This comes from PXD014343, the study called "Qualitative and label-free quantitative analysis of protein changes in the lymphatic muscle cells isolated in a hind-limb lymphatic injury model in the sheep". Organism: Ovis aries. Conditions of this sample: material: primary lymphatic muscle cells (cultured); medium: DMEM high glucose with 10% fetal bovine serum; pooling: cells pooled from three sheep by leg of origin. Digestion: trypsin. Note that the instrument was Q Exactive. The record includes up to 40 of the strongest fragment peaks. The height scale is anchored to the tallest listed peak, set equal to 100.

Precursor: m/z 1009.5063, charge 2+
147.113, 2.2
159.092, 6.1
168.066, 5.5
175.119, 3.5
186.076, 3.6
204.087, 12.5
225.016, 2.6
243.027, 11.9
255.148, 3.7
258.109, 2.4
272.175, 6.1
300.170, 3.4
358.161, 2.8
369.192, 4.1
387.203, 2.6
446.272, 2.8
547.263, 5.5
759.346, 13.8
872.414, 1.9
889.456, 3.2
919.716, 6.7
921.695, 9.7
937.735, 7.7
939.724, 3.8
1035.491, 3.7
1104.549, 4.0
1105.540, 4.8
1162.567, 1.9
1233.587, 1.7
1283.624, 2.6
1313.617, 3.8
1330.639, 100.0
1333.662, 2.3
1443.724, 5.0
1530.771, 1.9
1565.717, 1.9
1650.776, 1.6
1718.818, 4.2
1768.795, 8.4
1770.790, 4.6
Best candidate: WLSTSIPESQWQESLAR - 0.99
Modified residues: none
Chemical formula: C90H136N24O29
Theoretical neutral mass: 2016.9905 Da
Share of listed intensity explained: 53%
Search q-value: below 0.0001
Ion assignments:
* 1330.639 = y(11)
* 272.175 = a(2)
* 159.092 = immonium W
* 1443.724 = y(12)
* 369.192 = b(3)-H2O
* 1104.549 = y(9)
* 1313.617 = y(11)-NH3
* 175.119 = y(1)
* 300.170 = b(2)
* 889.456 = y(7)
* 446.272 = y(4)
* 387.203 = b(3)
* 258.109 = QE internal
* 1233.587 = y(10)